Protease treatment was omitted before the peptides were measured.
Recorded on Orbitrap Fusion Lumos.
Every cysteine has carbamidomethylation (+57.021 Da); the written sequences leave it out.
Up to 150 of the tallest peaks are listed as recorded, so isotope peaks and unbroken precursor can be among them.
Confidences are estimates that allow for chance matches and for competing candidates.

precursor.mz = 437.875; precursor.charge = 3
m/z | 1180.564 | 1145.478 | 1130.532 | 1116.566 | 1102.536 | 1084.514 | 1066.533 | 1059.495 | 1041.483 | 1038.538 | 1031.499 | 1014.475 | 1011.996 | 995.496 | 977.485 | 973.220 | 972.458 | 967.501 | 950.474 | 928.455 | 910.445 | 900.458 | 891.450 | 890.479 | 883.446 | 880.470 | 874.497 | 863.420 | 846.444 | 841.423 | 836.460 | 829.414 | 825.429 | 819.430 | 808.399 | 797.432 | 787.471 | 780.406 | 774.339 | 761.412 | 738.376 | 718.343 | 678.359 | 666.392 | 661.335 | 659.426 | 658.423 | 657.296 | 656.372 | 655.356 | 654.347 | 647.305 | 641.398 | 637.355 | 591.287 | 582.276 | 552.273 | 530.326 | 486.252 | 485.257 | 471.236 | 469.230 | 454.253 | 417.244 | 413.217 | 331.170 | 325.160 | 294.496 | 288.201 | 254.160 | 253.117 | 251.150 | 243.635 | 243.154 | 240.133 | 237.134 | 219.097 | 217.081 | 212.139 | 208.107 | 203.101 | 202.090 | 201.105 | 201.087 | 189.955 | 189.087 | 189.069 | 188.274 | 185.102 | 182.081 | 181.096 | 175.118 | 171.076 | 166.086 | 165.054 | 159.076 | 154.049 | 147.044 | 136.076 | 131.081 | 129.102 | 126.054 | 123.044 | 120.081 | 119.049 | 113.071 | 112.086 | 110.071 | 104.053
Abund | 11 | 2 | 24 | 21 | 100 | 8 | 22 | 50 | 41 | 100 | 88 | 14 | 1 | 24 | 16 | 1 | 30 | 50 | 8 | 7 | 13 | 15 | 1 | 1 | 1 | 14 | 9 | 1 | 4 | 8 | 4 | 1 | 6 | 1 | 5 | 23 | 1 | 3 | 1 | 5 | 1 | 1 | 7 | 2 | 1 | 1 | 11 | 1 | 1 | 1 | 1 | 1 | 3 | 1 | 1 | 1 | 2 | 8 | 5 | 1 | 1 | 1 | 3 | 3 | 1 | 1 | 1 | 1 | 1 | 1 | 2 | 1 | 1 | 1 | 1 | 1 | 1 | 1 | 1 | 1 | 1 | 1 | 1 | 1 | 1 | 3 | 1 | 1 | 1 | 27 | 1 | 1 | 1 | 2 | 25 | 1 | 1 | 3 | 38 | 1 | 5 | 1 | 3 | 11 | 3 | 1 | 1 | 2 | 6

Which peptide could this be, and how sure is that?
MPRHRFM(ox)SAY (95%)

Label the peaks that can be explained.
104.053 imm. M, 110.071 imm. H, 112.086 imm. R-NH3, 120.081 imm. F, 136.076 imm. Y, 182.081 y1, 201.105 a2, 253.117 y2, 331.170 b5-NH3^2, 413.217 b6^2, 582.276 y9-NH3^2, 661.335 b5-NH3, 678.359 b5, 797.432 a6, 808.399 b6-NH3, 825.429 b6, 841.423 int. PRHRFM(ox), 972.458 b7, 995.496 b8-CH4SO, 1031.499 a8, 1041.483 b8-H2O, 1059.495 b8, 1066.533 b9-CH4SO, 1102.536 a9, 1116.566 y9-CH4SO, 1130.532 b9, 1180.564 y9

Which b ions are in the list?
b5, b6, b7, b8 and b9.